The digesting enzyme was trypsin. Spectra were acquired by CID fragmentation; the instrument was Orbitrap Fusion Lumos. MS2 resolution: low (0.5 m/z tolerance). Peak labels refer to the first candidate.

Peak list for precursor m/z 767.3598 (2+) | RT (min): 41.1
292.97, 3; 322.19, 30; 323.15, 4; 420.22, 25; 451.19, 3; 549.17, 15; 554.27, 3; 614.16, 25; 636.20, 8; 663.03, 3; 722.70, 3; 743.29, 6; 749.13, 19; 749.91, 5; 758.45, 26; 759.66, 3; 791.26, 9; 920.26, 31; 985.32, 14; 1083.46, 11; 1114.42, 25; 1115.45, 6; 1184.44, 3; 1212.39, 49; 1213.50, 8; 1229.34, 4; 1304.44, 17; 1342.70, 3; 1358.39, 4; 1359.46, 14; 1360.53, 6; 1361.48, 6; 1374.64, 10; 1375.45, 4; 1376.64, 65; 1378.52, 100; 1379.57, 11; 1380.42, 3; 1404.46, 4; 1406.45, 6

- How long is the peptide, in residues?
  A total of 9 residues.

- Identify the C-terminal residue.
  Arginine, i.e. R.

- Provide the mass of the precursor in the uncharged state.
  Multiplying (m/z − 1.00728) by 2 gives a neutral mass of 1532.705 Da.

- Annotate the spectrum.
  {"y2": 322.19, "y3": 451.19, "y4": 614.16, "y5": 743.29, "y7": 985.32, "y8": 1114.42, "b1": 420.22, "b2": 549.17, "b4": 791.26, "b5": 920.26, "b6": 1083.46, "b7": 1212.39, "b8": 1359.46, "a7": 1184.44, "precursor-18^2": 758.45, "y8 isotope": 1115.45, "b7 isotope": 1213.50, "b8 isotope": 1360.53}

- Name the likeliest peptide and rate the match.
  (+304.21)-DENQEYEFR (firm, 99%)

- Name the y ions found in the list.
  y2, y3, y4, y5, y7 and y8.

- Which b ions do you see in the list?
  b1, b2, b4, b5, b6, b7 and b8.